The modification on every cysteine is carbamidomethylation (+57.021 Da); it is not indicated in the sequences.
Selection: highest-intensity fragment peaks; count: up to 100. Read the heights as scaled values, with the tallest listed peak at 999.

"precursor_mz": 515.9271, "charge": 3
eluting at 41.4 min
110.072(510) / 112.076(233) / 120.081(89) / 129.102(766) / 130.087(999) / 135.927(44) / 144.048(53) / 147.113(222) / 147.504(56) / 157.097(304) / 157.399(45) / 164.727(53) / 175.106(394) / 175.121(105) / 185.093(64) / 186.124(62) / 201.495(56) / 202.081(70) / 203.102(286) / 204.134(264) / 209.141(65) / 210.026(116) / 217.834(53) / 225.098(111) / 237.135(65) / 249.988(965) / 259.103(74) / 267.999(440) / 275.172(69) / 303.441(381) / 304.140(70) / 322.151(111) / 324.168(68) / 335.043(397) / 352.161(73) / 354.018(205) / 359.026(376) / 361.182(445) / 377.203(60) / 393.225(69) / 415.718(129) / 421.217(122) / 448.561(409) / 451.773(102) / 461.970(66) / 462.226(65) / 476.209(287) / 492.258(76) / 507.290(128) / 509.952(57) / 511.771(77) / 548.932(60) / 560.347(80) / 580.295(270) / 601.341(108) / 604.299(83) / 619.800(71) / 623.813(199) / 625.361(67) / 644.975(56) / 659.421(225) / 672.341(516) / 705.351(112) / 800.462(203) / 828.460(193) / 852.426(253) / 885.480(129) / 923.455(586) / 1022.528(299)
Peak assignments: y(1) = 175.121 | y(3) = 361.182 | y(4) = 476.209 | y(5) = 604.299 | y(6) = 705.351 | y(7) = 852.426 | y(8) = 923.455 | y(8)^2 = 462.226 | y(9) = 1022.528 | y(9)^2 = 511.771 | y(10)^2 = 580.295 | y(11)^2 = 623.813 | y(12)^2 = 672.341 | y(12)^3 = 448.561 | b(2) = 203.102 | b(8)^2 = 421.217 | b(2)-18 = 185.093 | a(2) = 175.106 | internal PSH-18 = 304.140 | internal PSH = 322.151 | internal SHV = 324.168 | internal PSHVA = 492.258 | immonium H = 110.072 | immonium F = 120.081
Best match: TTPSHVAFTKDGER, almost certain, 99%
Formula: C66H104N20O23; Theoretical neutral mass: 1544.7583 Da; Matched intensity: 39%; Backbone bonds with an ion: 11 of 13; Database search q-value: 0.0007; Source protein: Heat shock 70 kDa protein cognate 5 (Dvir\GJ19961, B4LMH0); Location: 86-99; Taxon: Drosophila virilis; Residues whose order the peaks leave open: G12-E13

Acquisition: The sample derives from Drosophila virilis. The sample: treatment: FLAG pull-down of MSL2vir-FLAG; extract: anti-FLAG affinity purification, on-bead tryptic digest. The digestion used trypsin. The instrument in this experiment was Q Exactive HF; ions were fragmented by HCD.